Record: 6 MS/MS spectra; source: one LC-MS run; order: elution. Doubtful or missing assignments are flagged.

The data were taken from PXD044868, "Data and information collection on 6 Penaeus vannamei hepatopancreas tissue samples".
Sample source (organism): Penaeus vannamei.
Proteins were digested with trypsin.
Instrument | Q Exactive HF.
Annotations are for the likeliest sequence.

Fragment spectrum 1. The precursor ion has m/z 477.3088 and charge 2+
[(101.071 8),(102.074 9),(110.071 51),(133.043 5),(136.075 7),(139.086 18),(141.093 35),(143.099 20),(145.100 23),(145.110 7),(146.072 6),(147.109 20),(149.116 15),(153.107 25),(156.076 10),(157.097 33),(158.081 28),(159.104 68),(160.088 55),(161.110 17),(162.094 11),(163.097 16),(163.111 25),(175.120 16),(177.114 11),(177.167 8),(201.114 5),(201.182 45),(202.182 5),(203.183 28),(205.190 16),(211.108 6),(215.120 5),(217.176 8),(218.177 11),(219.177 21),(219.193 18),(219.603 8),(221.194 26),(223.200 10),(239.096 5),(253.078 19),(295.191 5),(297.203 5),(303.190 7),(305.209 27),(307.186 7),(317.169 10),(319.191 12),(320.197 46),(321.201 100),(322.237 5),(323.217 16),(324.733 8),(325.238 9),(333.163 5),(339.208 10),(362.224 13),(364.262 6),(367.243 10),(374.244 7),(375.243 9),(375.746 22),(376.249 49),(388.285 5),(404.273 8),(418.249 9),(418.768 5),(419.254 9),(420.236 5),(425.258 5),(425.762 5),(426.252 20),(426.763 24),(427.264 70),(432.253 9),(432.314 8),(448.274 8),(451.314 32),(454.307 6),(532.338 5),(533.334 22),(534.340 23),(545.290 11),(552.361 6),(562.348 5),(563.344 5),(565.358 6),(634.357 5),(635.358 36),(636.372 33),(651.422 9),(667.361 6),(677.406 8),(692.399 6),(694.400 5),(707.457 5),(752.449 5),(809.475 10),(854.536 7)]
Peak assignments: none made
ID: none found
Measured neutral mass: 952.603 Da

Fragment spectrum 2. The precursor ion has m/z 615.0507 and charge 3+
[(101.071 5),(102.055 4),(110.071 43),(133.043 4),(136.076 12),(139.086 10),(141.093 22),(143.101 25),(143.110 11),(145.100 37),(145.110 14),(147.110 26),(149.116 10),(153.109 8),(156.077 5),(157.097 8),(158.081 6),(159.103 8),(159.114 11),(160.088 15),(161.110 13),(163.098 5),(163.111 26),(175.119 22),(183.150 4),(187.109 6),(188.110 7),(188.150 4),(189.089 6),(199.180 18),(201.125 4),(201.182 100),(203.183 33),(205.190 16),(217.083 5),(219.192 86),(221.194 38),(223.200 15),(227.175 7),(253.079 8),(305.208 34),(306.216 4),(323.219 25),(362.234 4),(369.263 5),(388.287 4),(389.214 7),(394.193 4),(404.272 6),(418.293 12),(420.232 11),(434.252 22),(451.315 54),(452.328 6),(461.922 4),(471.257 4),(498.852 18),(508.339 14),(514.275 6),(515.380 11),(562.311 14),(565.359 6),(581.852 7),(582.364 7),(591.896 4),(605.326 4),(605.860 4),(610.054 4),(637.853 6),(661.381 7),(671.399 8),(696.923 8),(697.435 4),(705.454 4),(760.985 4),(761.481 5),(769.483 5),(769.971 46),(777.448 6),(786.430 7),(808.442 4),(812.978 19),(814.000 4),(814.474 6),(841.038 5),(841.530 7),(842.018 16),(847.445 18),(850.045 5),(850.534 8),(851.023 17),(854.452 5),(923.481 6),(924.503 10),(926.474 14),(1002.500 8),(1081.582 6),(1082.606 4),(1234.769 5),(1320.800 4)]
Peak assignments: 451.315: y1 +K[iTRAQ8plex], 498.852: y3 2+ +LK[iTRAQ8plex], 591.896: y5 2+ +AD, 705.454: y7 2+ +QV, 434.252: b1 +[iTRAQ8plex]-E, 562.311: b2 +Q, 661.381: b3 +V, 847.445: b5 +AD, 696.923: b7 2+ +LK[iTRAQ8plex], 101.071: immonium Q, 102.055: immonium E
ID: [iTRAQ8plex]-EQVADLK[iTRAQ8plex]K[iTRAQ8plex] 35% or another sequence or form 65%
Measured neutral mass: 1842.130 Da

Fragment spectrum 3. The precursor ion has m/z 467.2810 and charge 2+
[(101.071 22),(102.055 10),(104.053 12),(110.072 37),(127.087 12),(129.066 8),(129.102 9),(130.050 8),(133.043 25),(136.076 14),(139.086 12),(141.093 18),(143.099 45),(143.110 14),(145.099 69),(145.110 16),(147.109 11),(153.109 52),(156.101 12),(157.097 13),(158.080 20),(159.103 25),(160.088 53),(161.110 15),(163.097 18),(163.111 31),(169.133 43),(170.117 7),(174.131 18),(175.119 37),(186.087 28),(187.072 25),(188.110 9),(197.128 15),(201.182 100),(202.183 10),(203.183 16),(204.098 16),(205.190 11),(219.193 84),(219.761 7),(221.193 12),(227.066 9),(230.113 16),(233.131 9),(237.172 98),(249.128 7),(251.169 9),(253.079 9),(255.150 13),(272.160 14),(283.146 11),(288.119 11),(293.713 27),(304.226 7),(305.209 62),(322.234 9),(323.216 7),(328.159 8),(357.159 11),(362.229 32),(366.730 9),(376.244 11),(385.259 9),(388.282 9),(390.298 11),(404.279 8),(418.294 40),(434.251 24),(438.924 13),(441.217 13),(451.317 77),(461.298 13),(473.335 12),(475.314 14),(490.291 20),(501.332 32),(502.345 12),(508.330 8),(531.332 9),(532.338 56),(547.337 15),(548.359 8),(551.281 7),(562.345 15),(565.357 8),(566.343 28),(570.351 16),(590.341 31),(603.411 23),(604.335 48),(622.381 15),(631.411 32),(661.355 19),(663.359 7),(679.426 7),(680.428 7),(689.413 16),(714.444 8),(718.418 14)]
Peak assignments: none made
ID: unknown
Measured neutral mass: 932.547 Da

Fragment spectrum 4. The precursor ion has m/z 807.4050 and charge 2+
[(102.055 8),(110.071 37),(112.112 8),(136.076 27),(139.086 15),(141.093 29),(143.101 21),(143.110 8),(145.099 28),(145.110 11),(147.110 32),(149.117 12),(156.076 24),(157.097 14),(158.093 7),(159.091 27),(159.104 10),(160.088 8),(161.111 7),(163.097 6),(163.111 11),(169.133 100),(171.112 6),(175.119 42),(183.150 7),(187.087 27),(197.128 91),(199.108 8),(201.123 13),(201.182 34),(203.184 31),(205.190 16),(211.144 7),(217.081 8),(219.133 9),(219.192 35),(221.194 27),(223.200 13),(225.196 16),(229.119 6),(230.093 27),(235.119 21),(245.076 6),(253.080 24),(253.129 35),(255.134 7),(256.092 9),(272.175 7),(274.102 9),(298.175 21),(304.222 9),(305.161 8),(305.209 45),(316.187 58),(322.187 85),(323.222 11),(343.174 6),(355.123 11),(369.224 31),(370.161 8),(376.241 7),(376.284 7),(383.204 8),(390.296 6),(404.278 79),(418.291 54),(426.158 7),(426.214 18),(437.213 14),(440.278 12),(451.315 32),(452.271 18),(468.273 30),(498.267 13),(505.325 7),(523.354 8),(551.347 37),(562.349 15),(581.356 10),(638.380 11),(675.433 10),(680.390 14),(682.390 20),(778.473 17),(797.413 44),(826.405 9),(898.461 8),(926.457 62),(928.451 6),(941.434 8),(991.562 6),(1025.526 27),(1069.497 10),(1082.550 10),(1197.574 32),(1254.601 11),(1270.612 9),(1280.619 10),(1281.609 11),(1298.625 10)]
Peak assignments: none made
ID: not identified
Measured neutral mass: 1612.795 Da

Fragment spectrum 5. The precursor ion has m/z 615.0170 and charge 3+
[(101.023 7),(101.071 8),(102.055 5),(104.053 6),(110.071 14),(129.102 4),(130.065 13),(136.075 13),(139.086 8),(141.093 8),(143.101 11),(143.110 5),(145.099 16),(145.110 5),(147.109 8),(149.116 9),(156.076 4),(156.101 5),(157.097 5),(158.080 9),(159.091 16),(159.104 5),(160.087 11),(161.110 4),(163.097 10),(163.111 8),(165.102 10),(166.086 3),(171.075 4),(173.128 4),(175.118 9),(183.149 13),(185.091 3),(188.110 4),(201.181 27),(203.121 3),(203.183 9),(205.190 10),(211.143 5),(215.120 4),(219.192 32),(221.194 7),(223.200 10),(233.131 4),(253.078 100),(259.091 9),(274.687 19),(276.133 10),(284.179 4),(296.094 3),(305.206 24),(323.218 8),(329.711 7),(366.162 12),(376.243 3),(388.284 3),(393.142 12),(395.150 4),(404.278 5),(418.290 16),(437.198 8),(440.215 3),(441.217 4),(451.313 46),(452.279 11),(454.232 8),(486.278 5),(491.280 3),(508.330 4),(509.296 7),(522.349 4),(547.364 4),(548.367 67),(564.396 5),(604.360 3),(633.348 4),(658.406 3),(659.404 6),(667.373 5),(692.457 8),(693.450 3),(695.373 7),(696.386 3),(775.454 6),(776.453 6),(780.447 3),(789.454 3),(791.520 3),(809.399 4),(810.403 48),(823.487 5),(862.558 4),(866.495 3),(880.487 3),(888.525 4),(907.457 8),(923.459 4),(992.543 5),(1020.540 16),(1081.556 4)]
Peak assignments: 451.313: y1 +K[iTRAQ8plex], 548.367: y2 +P, 274.687: y2 2+, 823.487: y4 +FQ, 696.386: y9 2+, 452.279: b1 +[iTRAQ8plex]-F, 509.296: b2 +G, 695.373: b3 +W, 810.403: b4 +D, 907.457: b5 +P, 1020.540: b6 +I, 659.404: y3-NH3, 667.373: a3, 992.543: a6, 101.071: immonium Q, 159.091: immonium W
ID: [iTRAQ8plex]-FGWDPIFQPK[iTRAQ8plex] 95%
Molecular formula: C76[13C]14H131N19[15N]2O20; Calculated monoisotopic mass: 1842.0290 Da; Precursor error: +0.1 ppm; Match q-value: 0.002; Measured neutral mass: 1842.029 Da

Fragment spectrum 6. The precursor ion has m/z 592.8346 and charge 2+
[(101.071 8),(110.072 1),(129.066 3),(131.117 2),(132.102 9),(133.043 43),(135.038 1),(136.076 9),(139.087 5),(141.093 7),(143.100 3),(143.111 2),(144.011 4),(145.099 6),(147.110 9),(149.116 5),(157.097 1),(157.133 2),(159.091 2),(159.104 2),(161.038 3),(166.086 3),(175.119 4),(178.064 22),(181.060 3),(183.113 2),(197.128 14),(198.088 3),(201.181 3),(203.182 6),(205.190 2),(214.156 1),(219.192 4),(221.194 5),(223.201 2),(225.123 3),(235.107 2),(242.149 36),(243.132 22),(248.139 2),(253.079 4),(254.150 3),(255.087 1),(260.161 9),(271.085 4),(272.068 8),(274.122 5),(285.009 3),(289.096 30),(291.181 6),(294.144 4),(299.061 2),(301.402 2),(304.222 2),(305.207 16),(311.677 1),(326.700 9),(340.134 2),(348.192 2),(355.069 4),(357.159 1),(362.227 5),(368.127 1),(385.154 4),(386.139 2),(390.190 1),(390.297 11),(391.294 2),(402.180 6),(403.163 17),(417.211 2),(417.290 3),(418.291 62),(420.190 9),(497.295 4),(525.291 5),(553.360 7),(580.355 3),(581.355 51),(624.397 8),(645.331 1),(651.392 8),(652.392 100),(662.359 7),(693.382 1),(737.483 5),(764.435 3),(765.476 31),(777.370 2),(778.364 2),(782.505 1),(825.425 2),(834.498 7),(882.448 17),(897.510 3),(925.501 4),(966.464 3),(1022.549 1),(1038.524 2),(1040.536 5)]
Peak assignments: 132.102: y1 +I, 260.161: y2 +Q, 420.190: y3 +C[Carbamidomethyl], 418.291: b1 +[iTRAQ8plex]-I, 581.355: b2 +Y, 652.392: b3 +A, 765.476: b4 +I, 925.501: b5 +C[Carbamidomethyl], 242.149: y2-H2O, 243.132: y2-NH3, 402.180: y3-H2O, 403.163: y3-NH3, 390.297: a1, 553.360: a2, 624.397: a3, 737.483: a4, 897.510: a5, 235.107: YA internal, 274.122: IC[Carbamidomethyl] internal, 289.096: C[Carbamidomethyl]Q internal, 101.071: immonium Q, 133.043: immonium C(cam), 136.076: immonium Y
ID: [iTRAQ8plex]-IYAIC[Carbamidomethyl]QI 75% or another sequence or form 25%
Measured neutral mass: 1183.655 Da